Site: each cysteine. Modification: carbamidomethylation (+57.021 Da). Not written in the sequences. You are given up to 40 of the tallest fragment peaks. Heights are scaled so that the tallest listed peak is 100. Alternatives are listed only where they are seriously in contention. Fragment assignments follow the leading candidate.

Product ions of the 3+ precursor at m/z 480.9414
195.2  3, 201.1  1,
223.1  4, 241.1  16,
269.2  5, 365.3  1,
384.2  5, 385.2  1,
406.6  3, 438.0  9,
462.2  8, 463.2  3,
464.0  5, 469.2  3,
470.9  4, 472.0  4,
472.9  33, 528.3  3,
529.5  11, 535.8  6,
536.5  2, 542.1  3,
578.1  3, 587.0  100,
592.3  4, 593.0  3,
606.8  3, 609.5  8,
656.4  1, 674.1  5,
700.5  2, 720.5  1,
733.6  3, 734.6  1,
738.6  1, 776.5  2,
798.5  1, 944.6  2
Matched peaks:
241.1: a2
269.2: b2
384.2: b3
385.2: b3+i
462.2: y4
463.2: y4+i
469.2: a4
472.9: y9^2
529.5: y10^2
587.0: y11^2
776.5: y7
944.6: y9
Peptide matches: {"(+26.02)-EIDIPASKVPAFK": "75%"}

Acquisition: The sample comes from Staphylococcus aureus subsp. aureus str. Newman. Sample details: strain: Newman; material: cells; medium: chemically defined medium without methionine; treatment: methionine addition after methionine deprivation; dose: 10 mM methionine. Proteins were cut into peptides with trypsin. Fragment m/z values are accurate only to about 0.5.